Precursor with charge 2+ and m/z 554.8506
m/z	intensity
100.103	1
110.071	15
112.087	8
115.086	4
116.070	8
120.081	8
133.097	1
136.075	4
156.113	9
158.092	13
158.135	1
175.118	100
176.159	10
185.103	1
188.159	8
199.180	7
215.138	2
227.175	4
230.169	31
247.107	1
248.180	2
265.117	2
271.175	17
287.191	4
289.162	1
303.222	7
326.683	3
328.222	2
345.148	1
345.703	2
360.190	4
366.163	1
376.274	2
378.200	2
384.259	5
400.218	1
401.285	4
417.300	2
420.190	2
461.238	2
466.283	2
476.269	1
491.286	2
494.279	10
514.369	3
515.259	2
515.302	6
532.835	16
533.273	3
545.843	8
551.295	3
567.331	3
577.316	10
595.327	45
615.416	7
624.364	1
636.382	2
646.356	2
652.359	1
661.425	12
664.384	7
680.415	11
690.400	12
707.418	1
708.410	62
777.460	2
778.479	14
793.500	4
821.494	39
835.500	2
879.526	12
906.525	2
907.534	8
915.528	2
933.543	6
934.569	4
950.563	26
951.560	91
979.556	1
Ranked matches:
1. (+229.16)-TYTIIIR (90%)
2. (+229.16)-TYTIILR (5%)
Modifications: a TMT 6/10/11-plex tag on the N-terminus; Formula: C49[13C]4H90N11[15N]O13; Monoisotopic mass: 1107.6855 Da; Error: +1.0 ppm; Explained intensity: 60%; Bond coverage: 6 of 6; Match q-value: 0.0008
Ions assigned under the best match: 112.09 (imm. R-NH3); 136.08 (imm. Y); 158.09 (y1-NH3); 175.12 (y1); 199.18 (int. II-CO); 215.14 (int. TI); 227.18 (int. II); 230.17 (intact tag); 247.11 (int. YT-H2O); 265.12 (int. YT); 271.18 (y2-NH3); 303.22 (a1); 328.22 (int. TII); 360.19 (int. YTI-H2O); 378.20 (int. YTI); 384.26 (y3-NH3); 401.29 (y3); 466.28 (a2); 476.27 (b2-H2O); 491.29 (int. YTII); 494.28 (b2); 514.37 (y4); 545.84 (parent-H2O++); 567.33 (a3); 577.32 (b3-H2O); 595.33 (b3); 615.42 (y5); 680.42 (a4); 690.40 (b4-H2O); 708.41 (b4); 778.48 (y6); 793.50 (a5); 821.49 (b5); 934.57 (b6)

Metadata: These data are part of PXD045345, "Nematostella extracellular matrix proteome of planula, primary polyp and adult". Sampled organism(s): Nematostella vectensis. Peptides were generated by digestion with trypsin. Mass spectrometer: Q Exactive.